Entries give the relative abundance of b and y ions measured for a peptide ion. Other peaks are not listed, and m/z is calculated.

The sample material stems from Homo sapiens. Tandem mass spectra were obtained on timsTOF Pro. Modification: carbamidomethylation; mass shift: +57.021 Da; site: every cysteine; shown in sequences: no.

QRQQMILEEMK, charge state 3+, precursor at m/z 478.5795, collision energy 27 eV
271.146   57 b4++
278.153   44 y2
285.167   60 b2
407.196   100 y3
413.226   83 b3
514.271   56 b8++
536.238   56 y4
541.284   44 b4
644.313   87 b10++
649.323   100 y5
653.336   52 y10++
672.325   33 b5
762.407   36 y6
785.409   30 b6
893.447   7 y7

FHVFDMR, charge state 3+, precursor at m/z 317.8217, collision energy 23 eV
285.135   100 b2
306.159   91 y2
384.203   49 b3
421.186   75 y3
568.255   58 y4

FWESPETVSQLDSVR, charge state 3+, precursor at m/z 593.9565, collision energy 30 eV
334.155   47 b2
359.198   56 y6++
463.198   47 b3
476.246   39 y4
550.230   41 b4
589.330   100 y5
615.820   60 y11++
647.282   54 b5
717.389   77 y6
776.325   28 b6
804.421   66 y7
877.373   54 b7
903.489   36 y8
1004.537   21 y9
1063.473   11 b9

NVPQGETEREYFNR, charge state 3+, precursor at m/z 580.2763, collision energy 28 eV
436.230   4 y3
442.722   11 y6++
507.244   8 y7++
557.767   10 y8++
599.294   8 y4
622.289   7 y9++
650.799   7 y10++
652.299   7 b11++
714.829   12 y11++
728.336   6 y5
763.355   100 y12++
884.437   3 y6

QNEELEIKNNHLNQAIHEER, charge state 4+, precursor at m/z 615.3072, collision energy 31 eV
285.635   100 y4++
342.177   67 y5++
433.204   32 y3
501.194   50 b4
555.289   39 y9++
570.263   55 y4
623.818   48 y10++
675.326   49 b11++
680.839   46 y11++
683.347   43 y5
737.861   48 y12++
743.321   19 b6
754.384   36 y6
801.908   43 y13++
882.443   21 y7
888.437   38 b15++
922.972   34 y15++
996.486   28 y8
1078.030   28 b18++
1109.570   33 y9

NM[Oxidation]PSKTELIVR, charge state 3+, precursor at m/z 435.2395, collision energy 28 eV
262.086   52 b2
274.187   39 y2
387.271   77 y3
446.170   30 b4
473.290   68 y8++
500.355   52 y4
629.398   100 y5
730.446   79 y6
858.541   84 y7
945.573   68 y8
1042.625   12 y9

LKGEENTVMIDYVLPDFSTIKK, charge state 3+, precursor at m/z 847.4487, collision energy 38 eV
362.224   53 y6++
388.292   44 y3
428.250   23 b4
468.263   50 y8++
489.340   18 y4
524.805   50 y9++
557.293   21 b5
558.292   5 b10++
574.340   18 y10++
576.372   22 y5
615.805   44 b11++
655.871   42 y11++
671.336   23 b6
697.337   52 b12++
723.440   28 y6
746.871   25 b13++
772.384   52 b7
803.413   32 b14++
835.447   40 y14++
838.467   35 y7
871.452   11 b8
909.453   18 b16++
935.505   69 y16++
935.520   100 y8
1002.492   28 b9
1048.604   39 y9
1077.027   29 b19++
1115.577   10 b10
1147.672   29 y10
1150.080   36 y20++
1230.604   14 b11
1310.735   39 y11
1393.667   33 b12
1425.762   11 y12

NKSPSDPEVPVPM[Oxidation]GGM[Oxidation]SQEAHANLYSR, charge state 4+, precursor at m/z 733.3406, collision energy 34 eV
425.214   31 y3
466.241   65 y8++
526.256   57 b10++
629.289   77 b6
638.307   100 y11++
652.341   66 y5
723.378   35 y6
768.847   47 y14++
842.364   56 y15++
855.384   39 b8
860.437   86 y7
890.891   51 y16++
940.425   87 y17++
954.453   76 b9
988.951   38 y18++
1150.574   52 b11
1275.608   43 y11
1479.665   7 y13

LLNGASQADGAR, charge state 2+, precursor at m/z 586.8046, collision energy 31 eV
303.178   84 y3
341.218   35 b3
398.240   52 b4
418.204   13 y4
469.277   40 b5
489.242   45 y5
617.300   42 y6
704.332   100 y7
775.369   30 y8
832.391   30 y9
946.434   36 y10

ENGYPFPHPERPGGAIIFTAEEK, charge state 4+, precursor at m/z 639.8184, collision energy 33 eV
301.114   33 b3
405.198   56 y3
476.235   21 y4
577.283   62 y5
694.880   100 y13++
711.333   59 b12++
724.351   43 y6
759.402   66 y14++
807.928   74 y15++
876.457   65 y16++
924.984   67 y17++
1078.578   39 y10

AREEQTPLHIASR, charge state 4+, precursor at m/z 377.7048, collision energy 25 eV
333.188   37 y3
357.188   34 b3
446.272   100 y4
447.761   72 y8++
486.231   64 b4
583.331   83 y5
614.289   46 b5
696.415   46 y6
793.468   17 y7
894.516   28 y8

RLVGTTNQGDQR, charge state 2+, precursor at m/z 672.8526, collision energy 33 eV
303.178   100 y2
742.421   64 b7
870.479   78 b8
976.444   24 y9
1042.528   36 b10

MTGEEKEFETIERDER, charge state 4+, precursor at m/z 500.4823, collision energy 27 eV
304.162   52 y2
419.188   49 y3
459.736   53 y7++
524.257   44 y8++
541.229   33 b9++
575.290   50 y4
597.791   40 y9++
662.312   50 y10++
726.360   73 y11++
790.867   48 b13++
790.881   100 y12++
855.402   42 y13++
883.913   45 y14++
918.464   5 y7
1323.618   18 y10

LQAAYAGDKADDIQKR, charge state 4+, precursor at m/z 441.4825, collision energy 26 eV
303.214   34 y2
384.224   31 b4
431.272   44 y3
544.357   31 y4
573.299   51 y10++
608.818   100 y11++
659.383   39 y5
725.868   61 y13++
774.410   70 y6
845.448   28 y7
1145.591   11 y10
1216.628   31 y11